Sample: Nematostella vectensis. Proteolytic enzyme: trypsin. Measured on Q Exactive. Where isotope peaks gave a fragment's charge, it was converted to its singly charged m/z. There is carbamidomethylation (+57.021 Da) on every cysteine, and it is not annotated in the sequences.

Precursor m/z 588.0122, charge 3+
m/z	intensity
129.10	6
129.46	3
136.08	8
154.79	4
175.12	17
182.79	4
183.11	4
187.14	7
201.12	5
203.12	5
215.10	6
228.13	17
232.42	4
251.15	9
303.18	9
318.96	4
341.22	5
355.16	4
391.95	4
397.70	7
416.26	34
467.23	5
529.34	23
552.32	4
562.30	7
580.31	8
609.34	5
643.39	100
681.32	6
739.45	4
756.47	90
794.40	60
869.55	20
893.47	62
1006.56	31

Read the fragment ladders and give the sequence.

The precursor is at m/z 588.0122, its charge is 3+, and its neutral mass is 1761.015 Da.

From the C-terminus, the y series, with water plus one proton (19.018) as its origin:
y1 175.12: +156.10 = R
y2 303.18: +128.06 = Q
y3 416.26: +113.08 = L/I
y4 529.34: +113.08 = L/I
y5 643.39: +114.05 = N
y6 756.47: +113.08 = L/I
y7 869.55: +113.08 = L/I
Taking the last y ion from MH+ leaves 892.47 = an unresolved gap

b series, N-terminal residue first, counted from a proton (1.007):
b2 251.15: +250.14 = perhaps H + L/I (order unknown)
b4 467.23: +216.08 = perhaps D + T, or E + S (order unknown)
b5 580.31: +113.08 = L/I
b7 794.40: +214.09 = perhaps D + V (order unknown)
b8 893.47: +99.07 = V
b9 1006.56: +113.09 = L/I

What the steps support is [250.14 Da][216.08 Da]L[214.09 Da]VLLNLLQR; they leave the rest open. Each L may be isoleucine.

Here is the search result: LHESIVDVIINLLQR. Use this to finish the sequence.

250.14: LH, 250.143 by calculation
216.08: ES, 216.075 by calculation
214.09: VD, 214.095 by calculation
Calculated mass 1761.015 Da; observed 1761.015 Da.

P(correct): 99%
Explained peaks:
| m/z | ion |
|---|---|
| 175.12 | y1 |
| 183.11 | int SI-H2O |
| 201.12 | int SI |
| 215.10 | int VD |
| 228.13 | int IN |
| 251.15 | b2 |
| 303.18 | y2 |
| 341.22 | int IIN |
| 397.70 | b7++ |
| 416.26 | y3 |
| 467.23 | b4 |
| 529.34 | y4 |
| 552.32 | a5 |
| 562.30 | b5-H2O |
| 580.31 | b5 |
| 643.39 | y5 |
| 739.45 | y6-NH3 |
| 756.47 | y6 |
| 794.40 | b7 |
| 869.55 | y7 |
| 893.47 | b8 |
| 1006.56 | b9 |